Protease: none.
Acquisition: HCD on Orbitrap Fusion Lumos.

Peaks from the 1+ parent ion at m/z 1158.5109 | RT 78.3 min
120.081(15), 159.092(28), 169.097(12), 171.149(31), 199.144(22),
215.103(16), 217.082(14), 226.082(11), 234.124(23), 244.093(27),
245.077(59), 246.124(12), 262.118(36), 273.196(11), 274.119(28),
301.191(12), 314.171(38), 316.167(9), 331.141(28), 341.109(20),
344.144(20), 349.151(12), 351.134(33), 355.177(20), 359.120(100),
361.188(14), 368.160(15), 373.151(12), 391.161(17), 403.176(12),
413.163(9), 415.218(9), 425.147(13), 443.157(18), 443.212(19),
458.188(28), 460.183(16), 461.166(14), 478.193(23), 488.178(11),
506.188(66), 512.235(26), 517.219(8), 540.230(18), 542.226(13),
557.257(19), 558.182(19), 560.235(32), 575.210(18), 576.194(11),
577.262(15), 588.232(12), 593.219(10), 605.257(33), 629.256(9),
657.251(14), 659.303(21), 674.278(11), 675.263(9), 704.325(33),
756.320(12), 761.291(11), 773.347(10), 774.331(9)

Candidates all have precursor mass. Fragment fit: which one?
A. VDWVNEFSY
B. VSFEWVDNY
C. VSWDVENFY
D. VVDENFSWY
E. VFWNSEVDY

Option D. Ion matches (b and y): 1 for A, 0 for B, 0 for C, 6 for D and 0 for E.

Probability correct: 99%
Fragment matches: imm(F) (120.08) | imm(W) (159.09) | a(2) (171.15) | b(2) (199.14) | b(3) (314.17) | y(2) (368.16) | a(4) (415.22) | b(4) (443.21) | b(5)-NH3 (540.23) | b(5) (557.26) | b(6) (704.33) | b(7)-H2O (773.35) | b(7)-NH3 (774.33)